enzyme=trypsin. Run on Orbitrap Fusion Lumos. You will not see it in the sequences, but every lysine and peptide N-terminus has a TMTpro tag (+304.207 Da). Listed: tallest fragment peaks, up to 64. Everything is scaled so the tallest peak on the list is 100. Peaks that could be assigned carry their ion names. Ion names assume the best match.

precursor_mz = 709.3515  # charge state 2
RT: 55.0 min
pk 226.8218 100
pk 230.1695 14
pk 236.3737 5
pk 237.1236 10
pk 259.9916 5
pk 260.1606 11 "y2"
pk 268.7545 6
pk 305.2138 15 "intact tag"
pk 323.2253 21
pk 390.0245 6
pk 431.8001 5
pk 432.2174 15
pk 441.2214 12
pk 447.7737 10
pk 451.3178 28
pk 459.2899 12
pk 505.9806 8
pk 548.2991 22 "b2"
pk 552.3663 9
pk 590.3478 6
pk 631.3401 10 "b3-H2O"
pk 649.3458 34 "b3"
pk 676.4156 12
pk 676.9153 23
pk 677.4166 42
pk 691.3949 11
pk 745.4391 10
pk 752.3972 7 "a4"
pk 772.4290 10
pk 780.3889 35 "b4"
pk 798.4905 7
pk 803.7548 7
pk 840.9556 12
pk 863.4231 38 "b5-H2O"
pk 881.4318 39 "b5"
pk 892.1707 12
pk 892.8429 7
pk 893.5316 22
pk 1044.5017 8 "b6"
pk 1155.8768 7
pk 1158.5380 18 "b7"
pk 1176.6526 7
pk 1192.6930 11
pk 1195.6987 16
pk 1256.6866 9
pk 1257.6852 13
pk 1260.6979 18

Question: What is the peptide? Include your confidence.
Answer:
1) NETMTYNIQ, probability 99%

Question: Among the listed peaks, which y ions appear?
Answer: y2.

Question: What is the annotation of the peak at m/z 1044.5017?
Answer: The m/z 1044.5017 peak is b6, meaning the first 6 residues (NETMTY), charge 1+.

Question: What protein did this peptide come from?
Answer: General secretion pathway protein C (gspC, Q6MMM7), residues 296 to 304.